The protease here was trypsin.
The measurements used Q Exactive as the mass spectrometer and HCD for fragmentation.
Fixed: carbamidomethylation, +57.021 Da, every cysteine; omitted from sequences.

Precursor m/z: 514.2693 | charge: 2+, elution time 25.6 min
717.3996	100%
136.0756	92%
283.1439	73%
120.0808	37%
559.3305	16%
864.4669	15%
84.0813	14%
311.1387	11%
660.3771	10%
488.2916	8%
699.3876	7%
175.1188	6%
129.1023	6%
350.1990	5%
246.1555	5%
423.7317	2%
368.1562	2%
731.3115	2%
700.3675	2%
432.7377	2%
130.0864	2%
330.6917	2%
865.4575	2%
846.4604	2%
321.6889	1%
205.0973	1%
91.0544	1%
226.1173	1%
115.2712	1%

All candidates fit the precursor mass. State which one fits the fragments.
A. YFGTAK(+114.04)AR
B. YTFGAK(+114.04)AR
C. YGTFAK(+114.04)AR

(A)

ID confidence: 99%
Peak identities: 175.1188 is y(1)+ +R, 246.1555 is y(2)+ +A, 488.2916 is y(3)+ +K(+114.04), 559.3305 is y(4)+ +A, 660.3771 is y(5)+ +T, 330.6917 is y(5)++, 717.3996 is y(6)+ +G, 864.4669 is y(7)+ +F, 432.7377 is y(7)++, 311.1387 is b(2)+ +YF, 368.1562 is b(3)+ +G, 321.6889 is y(5)-H2O++, 699.3876 is y(6)-H2O+, 700.3675 is y(6)-NH3+, 350.1990 is y(6)-H2O++, 846.4604 is y(7)-H2O+, 423.7317 is y(7)-H2O++, 283.1439 is a(2)+, 205.0973 is FG internal, 120.0808 is immonium F, 136.0756 is immonium Y